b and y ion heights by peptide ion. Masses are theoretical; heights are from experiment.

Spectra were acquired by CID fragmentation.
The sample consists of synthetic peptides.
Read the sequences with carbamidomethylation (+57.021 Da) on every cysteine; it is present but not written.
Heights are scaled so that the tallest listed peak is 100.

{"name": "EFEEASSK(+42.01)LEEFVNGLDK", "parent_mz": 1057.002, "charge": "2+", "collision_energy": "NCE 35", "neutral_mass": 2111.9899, "ions": {"375.224": [1, "y3"],"406.161": [8, "b3"],"432.245": [21, "y4"],"535.203": [8, "b4"],"546.288": [47, "y5"],"596.772": [2, "b10++"],"606.241": [10, "b5"],"645.357": [17, "y6"],"661.293": [4, "b11++"],"693.273": [5, "b6"],"710.870": [11, "y12++"],"734.828": [4, "b12++"],"754.386": [6, "y13++"],"780.305": [5, "b7"],"784.362": [4, "b13++"],"789.904": [5, "y14++"],"792.425": [87, "y7"],"841.383": [3, "b14++"],"854.425": [11, "y15++"],"869.894": [7, "b15++"],"918.947": [17, "y16++"],"921.468": [100, "y8"],"926.436": [8, "b16++"],"950.410": [32, "b8"],"983.949": [6, "b17++"],"992.481": [13, "y17++"],"1050.510": [13, "y9"],"1063.494": [8, "b9"],"1163.594": [76, "y10"],"1192.537": [25, "b10"],"1321.579": [37, "b11"],"1333.700": [43, "y11"],"1420.732": [46, "y12"],"1468.648": [13, "b12"],"1507.764": [50, "y13"],"1567.716": [33, "b13"],"1578.801": [26, "y14"],"1681.759": [9, "b14"],"1707.844": [3, "y15"],"1738.781": [4, "b15"],"1836.886": [2, "y16"],"1851.865": [11, "b16"],"1966.892": [6, "b17"]}}

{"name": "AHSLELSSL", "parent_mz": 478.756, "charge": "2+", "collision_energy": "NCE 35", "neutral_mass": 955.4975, "ions": {"209.103": [1, "b2"],"219.134": [61, "y2"],"269.635": [7, "b5++"],"306.166": [47, "y3"],"369.693": [3, "b7++"],"409.219": [5, "b4"],"413.209": [35, "b8++"],"419.250": [26, "y4"],"443.237": [2, "y8++"],"538.262": [36, "b5"],"548.293": [5, "y5"],"651.346": [84, "b6"],"738.378": [100, "b7"],"748.409": [2, "y7"],"825.410": [74, "b8"]}}

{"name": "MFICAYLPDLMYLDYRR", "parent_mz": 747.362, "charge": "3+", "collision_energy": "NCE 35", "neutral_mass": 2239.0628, "ions": {"279.116": [11, "b2"],"392.200": [7, "b3"],"494.283": [2, "y3"],"552.231": [4, "b4"],"565.295": [2, "y8++"],"623.268": [6, "b5"],"671.335": [19, "y10++"],"722.394": [3, "y5"],"727.877": [21, "y11++"],"786.331": [3, "b6"],"809.408": [52, "y12++"],"844.927": [48, "y13++"],"899.415": [3, "b7"],"924.942": [100, "y14++"],"981.484": [60, "y15++"],"1055.018": [10, "y16++"]}}

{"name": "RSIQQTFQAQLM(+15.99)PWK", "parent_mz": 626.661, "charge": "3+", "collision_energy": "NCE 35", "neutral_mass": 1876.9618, "ions": {"243.145": [1, "b4++"],"244.140": [1, "b2"],"307.174": [1, "b5++"],"333.192": [1, "y2"],"357.224": [6, "b3"],"409.715": [3, "y6++"],"430.245": [60, "y3"],"431.233": [21, "b7++"],"445.234": [5, "y7++"],"485.283": [5, "b4"],"495.262": [23, "b8++"],"509.263": [9, "y8++"],"530.780": [13, "b9++"],"577.280": [35, "y4"],"582.797": [6, "y9++"],"594.810": [17, "b10++"],"613.342": [4, "b5"],"651.352": [52, "b11++"],"690.364": [15, "y5"],"697.350": [3, "y11++"],"714.389": [6, "b6"],"724.869": [100, "b12++"],"773.396": [3, "b13++"],"818.423": [19, "y6"],"861.458": [9, "b7"],"866.435": [86, "b14++"],"889.460": [22, "y7"],"989.516": [5, "b8"],"1017.519": [19, "y8"],"1060.553": [3, "b9"],"1164.587": [2, "y9"]}}

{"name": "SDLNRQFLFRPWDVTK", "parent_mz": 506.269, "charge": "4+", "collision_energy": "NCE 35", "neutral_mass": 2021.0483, "ions": {"203.066": [7, "b2"],"293.651": [1, "b5++"],"316.150": [2, "b3"],"347.229": [2, "y3"],"357.680": [3, "b6++"],"387.885": [2, "y9+++"],"431.214": [8, "b7++"],"436.908": [2, "y10+++"],"479.594": [3, "y11+++"],"487.756": [9, "b8++"],"524.782": [23, "y8++"],"531.628": [6, "y12+++"],"569.642": [31, "y13+++"],"581.324": [17, "y9++"],"586.294": [1, "b5"],"607.337": [100, "y14+++"],"645.679": [12, "y15+++"],"654.859": [18, "y10++"],"714.353": [1, "b6"],"718.888": [4, "y11++"]}}

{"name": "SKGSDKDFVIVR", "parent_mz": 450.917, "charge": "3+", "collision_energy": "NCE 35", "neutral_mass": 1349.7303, "ions": {"175.119": [2, "y1"],"216.134": [7, "b2"],"243.674": [1, "y4++"],"274.187": [5, "y2"],"317.208": [2, "y5++"],"359.672": [7, "b7++"],"360.188": [3, "b4"],"387.271": [25, "y3"],"433.206": [7, "b8++"],"438.769": [6, "y7++"],"475.215": [3, "b5"],"482.740": [5, "b9++"],"486.340": [14, "y4"],"496.282": [1, "y8++"],"539.282": [4, "b10++"],"568.309": [100, "y10++"],"603.310": [5, "b6"],"632.356": [1, "y11++"],"633.408": [10, "y5"],"718.337": [2, "b7"],"748.435": [5, "y6"]}}

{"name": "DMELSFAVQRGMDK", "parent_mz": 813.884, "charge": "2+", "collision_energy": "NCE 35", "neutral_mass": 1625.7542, "ions": {"247.075": [5, "b2"],"262.140": [5, "y2"],"376.117": [18, "b3"],"393.180": [2, "y3"],"417.219": [1, "y7++"],"450.202": [11, "y4"],"452.737": [3, "y8++"],"489.201": [7, "b4"],"526.271": [5, "y9++"],"569.787": [17, "y10++"],"576.233": [6, "b5"],"589.287": [4, "b10++"],"606.303": [16, "y5"],"617.798": [6, "b11++"],"626.329": [47, "y11++"],"683.318": [2, "b12++"],"690.851": [26, "y12++"],"723.302": [3, "b6"],"734.361": [28, "y6"],"756.371": [100, "y13++"],"794.339": [9, "b7"],"833.430": [28, "y7"],"893.407": [4, "b8"],"904.467": [44, "y8"],"1051.535": [39, "y9"],"1138.567": [55, "y10"],"1177.567": [15, "b10"],"1234.589": [11, "b11"],"1251.651": [11, "y11"],"1365.629": [22, "b12"],"1380.694": [4, "y12"],"1480.656": [33, "b13"]}}

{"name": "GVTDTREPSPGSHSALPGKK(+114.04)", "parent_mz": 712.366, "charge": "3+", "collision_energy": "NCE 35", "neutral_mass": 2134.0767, "ions": {"258.145": [3, "b3"],"261.156": [5, "y1"],"272.166": [2, "y4++"],"315.664": [2, "b6++"],"328.708": [3, "y5++"],"373.172": [5, "b4"],"380.185": [2, "b7++"],"389.251": [7, "y2"],"407.743": [6, "y7++"],"446.272": [9, "y3"],"472.228": [3, "b9++"],"474.219": [5, "b5"],"476.272": [14, "y8++"],"519.788": [8, "y9++"],"520.754": [4, "b10++"],"543.325": [89, "y4"],"548.299": [4, "y10++"],"592.781": [7, "b12++"],"596.825": [30, "y11++"],"640.341": [13, "y12++"],"656.409": [28, "y5"],"661.310": [28, "b13++"],"688.868": [46, "y13++"],"704.826": [17, "b14++"],"727.446": [29, "y6"],"740.345": [44, "b15++"],"759.363": [33, "b7"],"796.887": [100, "b16++"],"814.478": [38, "y7"],"831.440": [2, "y15++"],"845.413": [7, "b17++"],"856.416": [5, "b8"],"873.924": [11, "b18++"],"881.963": [39, "y16++"],"937.971": [8, "b19++"],"939.477": [8, "y17++"],"943.448": [30, "b9"],"951.537": [10, "y8"],"990.001": [14, "y18++"],"1038.569": [4, "y9"],"1039.535": [3, "y19++"],"1040.501": [3, "b10"],"1095.591": [4, "y10"],"1097.522": [6, "b11"],"1184.554": [11, "b12"],"1192.643": [3, "y11"],"1592.766": [3, "b16"]}}

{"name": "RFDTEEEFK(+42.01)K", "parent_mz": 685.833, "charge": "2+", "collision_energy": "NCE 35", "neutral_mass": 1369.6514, "ions": {"304.177": [5, "b2"],"317.218": [39, "y2"],"389.672": [2, "b6++"],"419.204": [54, "b3"],"426.211": [11, "y6++"],"464.287": [44, "y3"],"476.735": [2, "y7++"],"520.251": [6, "b4"],"527.727": [2, "b8++"],"534.248": [1, "y8++"],"593.329": [24, "y4"],"607.782": [1, "y9++"],"612.780": [10, "b9++"],"649.294": [37, "b5"],"722.372": [18, "y5"],"778.337": [45, "b6"],"851.415": [5, "y6"],"907.379": [92, "b7"],"952.462": [56, "y7"],"1054.448": [85, "b8"],"1067.489": [6, "y8"],"1214.558": [9, "y9"],"1224.553": [100, "b9"]}}

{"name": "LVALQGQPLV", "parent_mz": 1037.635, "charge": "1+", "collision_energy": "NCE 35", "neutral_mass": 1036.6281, "ions": {"328.223": [2, "y3"],"397.281": [3, "b4"],"456.282": [2, "y4"],"513.303": [1, "y5"],"525.340": [11, "b5"],"582.361": [19, "b6"],"641.362": [7, "y6"],"710.420": [100, "b7"],"754.446": [15, "y7"],"807.472": [6, "b8"],"825.483": [16, "y8"],"920.556": [49, "b9"]}}

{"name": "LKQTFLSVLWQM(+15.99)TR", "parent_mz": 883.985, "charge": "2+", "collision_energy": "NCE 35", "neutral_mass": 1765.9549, "ions": {"370.245": [14, "b3"],"423.202": [7, "y3"],"551.261": [29, "y4"],"618.361": [29, "b5"],"731.445": [50, "b6"],"737.340": [100, "y5"],"796.929": [14, "b13++"],"818.477": [29, "b7"],"827.443": [36, "y13++"],"850.424": [79, "y6"],"917.545": [36, "b8"],"949.492": [21, "y7"],"1030.630": [50, "b9"],"1036.524": [64, "y8"],"1149.609": [57, "y9"],"1216.709": [21, "b10"],"1296.677": [21, "y10"],"1344.767": [14, "b11"],"1397.725": [21, "y11"],"1525.783": [14, "y12"]}}